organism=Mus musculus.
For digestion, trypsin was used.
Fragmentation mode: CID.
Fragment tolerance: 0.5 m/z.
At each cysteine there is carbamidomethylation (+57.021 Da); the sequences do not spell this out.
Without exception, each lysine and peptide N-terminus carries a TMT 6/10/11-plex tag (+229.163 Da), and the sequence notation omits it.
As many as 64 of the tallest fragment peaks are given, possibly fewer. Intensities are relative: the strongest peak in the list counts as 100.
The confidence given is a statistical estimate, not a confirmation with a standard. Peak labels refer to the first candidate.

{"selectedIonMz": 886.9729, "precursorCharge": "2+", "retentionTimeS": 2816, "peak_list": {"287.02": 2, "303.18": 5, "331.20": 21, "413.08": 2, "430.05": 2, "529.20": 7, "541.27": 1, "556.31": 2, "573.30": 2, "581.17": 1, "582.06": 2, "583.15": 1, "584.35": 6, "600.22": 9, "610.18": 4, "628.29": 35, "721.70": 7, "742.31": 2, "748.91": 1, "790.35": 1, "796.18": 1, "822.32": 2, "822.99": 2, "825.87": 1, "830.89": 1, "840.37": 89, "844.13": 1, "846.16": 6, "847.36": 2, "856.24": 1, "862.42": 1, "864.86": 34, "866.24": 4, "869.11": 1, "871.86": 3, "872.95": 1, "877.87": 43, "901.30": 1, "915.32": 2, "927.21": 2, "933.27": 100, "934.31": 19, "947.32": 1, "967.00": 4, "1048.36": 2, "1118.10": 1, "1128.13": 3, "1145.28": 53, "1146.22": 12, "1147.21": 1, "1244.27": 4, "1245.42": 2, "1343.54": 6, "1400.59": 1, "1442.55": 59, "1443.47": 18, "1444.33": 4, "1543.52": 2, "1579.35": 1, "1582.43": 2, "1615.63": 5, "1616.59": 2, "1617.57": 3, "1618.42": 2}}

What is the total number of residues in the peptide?
Its length is 15 residues.

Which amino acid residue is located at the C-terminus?
R = arginine.

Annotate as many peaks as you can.
846.16 (y8) | 933.27 (y9 +S) | 1048.36 (y10 +D) | 1145.28 (y11 +P) | 1442.55 (y14 +PTV) | 721.70 (y14++) | 331.20 (b1 +T) | 628.29 (b4 +PTV) | 840.37 (b6 +PD) | 927.21 (b7 +S) | 1343.54 (b11) | 1400.59 (b12 +G) | 915.32 (y9-H2O) | 610.18 (b4-H2O) | 822.32 (b6-H2O) | 303.18 (a1) | 600.22 (a4) | 877.87 (parent-H2O++) | 847.36 (y8 isotope) | 934.31 (y9 isotope) | 1146.22 (y11 isotope) | 1443.47 (y14 isotope)

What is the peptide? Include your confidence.
TPTVPDSPGYVGPTR [very strong]

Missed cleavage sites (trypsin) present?
Zero.

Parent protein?
Protein MTSS 2 (Mtss2, Q6P9S0), residues 558 to 572.

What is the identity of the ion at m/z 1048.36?
m/z 1048.36: y10, the last 10 residues (DSPGYVGPTR), charge 1+.

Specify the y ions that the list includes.
y8, y9, y10, y11 and y14.